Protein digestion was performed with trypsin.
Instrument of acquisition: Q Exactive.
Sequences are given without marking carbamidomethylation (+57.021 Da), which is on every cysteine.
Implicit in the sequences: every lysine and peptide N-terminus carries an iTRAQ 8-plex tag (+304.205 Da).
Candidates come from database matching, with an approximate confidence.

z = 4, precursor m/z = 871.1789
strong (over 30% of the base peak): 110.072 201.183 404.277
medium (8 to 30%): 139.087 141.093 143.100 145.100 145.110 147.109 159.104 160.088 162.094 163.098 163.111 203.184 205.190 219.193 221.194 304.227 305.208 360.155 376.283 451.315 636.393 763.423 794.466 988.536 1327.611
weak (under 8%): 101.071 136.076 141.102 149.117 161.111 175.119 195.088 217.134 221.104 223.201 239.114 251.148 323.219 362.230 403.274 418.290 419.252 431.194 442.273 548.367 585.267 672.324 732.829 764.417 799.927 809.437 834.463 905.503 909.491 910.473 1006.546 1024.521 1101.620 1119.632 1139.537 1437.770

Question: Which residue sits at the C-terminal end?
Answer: K, lysine.

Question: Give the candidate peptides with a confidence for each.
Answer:
#1 VPFDAATLHTSTAMAAQHGMDDDGTGQK, firm, 99%

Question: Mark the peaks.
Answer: y1 = 451.315, y3 = 636.393, y5 = 794.466, y6 = 909.491, y7 = 1024.521, y8 = 1139.537, y10 = 1327.611, y11 2+ = 732.829, b1 = 404.277, b4 = 763.423, b5 = 834.463, b6 = 905.503, b7 = 1006.546, b8 = 1119.632, b7-H2O = 988.536, b8-H2O = 1101.620, b12-H2O 2+ = 764.417, b13-H2O 2+ = 799.927, a1 = 376.283, int. HG = 195.088, int. HT-H2O = 221.104, int. HT = 239.114, int. LH = 251.148, int. PFD = 360.155, int. PFDA = 431.194, Imm-Q = 101.071, Imm-H = 110.072

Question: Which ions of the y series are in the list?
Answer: y1, y3, y5, y6, y7, y8, y10 and y11.

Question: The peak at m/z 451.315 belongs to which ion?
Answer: The peak at m/z 451.315 is assigned to y1, which represents the last residue (K), charge 1+.

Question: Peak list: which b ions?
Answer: b1, b4, b5, b6, b7 and b8.